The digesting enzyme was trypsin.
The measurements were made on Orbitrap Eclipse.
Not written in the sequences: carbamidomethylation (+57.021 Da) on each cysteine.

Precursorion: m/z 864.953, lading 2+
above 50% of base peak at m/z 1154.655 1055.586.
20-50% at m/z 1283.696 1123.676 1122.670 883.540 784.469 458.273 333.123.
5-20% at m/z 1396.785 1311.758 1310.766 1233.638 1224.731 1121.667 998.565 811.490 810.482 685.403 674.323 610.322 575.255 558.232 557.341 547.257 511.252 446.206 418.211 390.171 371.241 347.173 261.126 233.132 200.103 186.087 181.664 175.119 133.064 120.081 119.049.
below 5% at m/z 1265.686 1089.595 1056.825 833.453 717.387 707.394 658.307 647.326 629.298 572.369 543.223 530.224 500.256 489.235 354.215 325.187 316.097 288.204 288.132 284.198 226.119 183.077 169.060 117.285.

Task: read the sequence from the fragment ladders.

The precursor, m/z 864.953 with charge state 2+, has neutral mass 1727.891 Da.

Series: y; read from: C-terminus; start: water plus a proton (19.018):
y1 175.119: +156.101 = R
y3 371.241: +196.122 = a gap that may be P + V (this step gives no order)
y4 458.273: +87.032 = S
y5 557.341: +99.068 = V
y6 685.403: +128.062 = Q
y7 784.469: +99.066 = V
y8 883.540: +99.071 = V
y9 998.565: +115.025 = D
y10 1055.586: +57.021 = G
y11 1154.655: +99.069 = V
y12 1283.696: +129.041 = E
y13 1396.785: +113.089 = L/I
Delta mass, final y ion to intact peptide (MH+): 332.11 = a stretch of undetermined residues

b ions in order from the N-terminus, measured from a proton (1.007):
b2 186.087: +185.080 = a gap that may be A + N, or G + Q (this step gives no order)
b3 333.123: +147.036 = M(+15.99)
b4 446.206: +113.083 = L/I
b5 575.255: +129.049 = E
b6 674.323: +99.068 = V

What the steps support is {185.080}M[+15.9949]LEVGDVVQVS{196.122}R; they leave the rest open. Leu and Ile weigh the same, so both are written L.

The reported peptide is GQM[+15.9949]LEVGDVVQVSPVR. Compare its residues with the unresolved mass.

GQ accounts for the 185.080 gap (calc. 185.080).
PV accounts for the 196.122 gap (calc. 196.121).
Calculated mass 1727.888 Da; observed 1727.891 Da.

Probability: 0.99
Peaks accounted for: 175.119 (y1+), 371.241 (y3+), 458.273 (y4+), 557.341 (y5+), 685.403 (y6+), 784.469 (y7+), 883.540 (y8+), 998.565 (y9+), 1055.586 (y10+), 1154.655 (y11+), 1283.696 (y12+), 1396.785 (y13+), 186.087 (b2+), 333.123 (b3+), 446.206 (b4+), 575.255 (b5+), 674.323 (b6+), 354.215 (y3-NH3+), 1265.686 (y12-H2O+), 169.060 (b2-NH3+), 316.097 (b3-NH3+), 511.252 (b5-CH4SO+), 610.322 (b6-CH4SO+), 547.257 (a5+), 233.132 (internal M[+15.9949]L-CO), 261.126 (internal M[+15.9949]L), 390.171 (internal M[+15.9949]LE), 489.235 (internal M[+15.9949]LEV)
Further peaks fit a co-eluting peptide: AQFASTPLTPAAPIVSR, charge 2, m/z 863.98; its peaks: 200.103 (b2+), 347.173 (b3+), 418.211 (b4+), 810.482 (y8+), 1121.667 (y11+)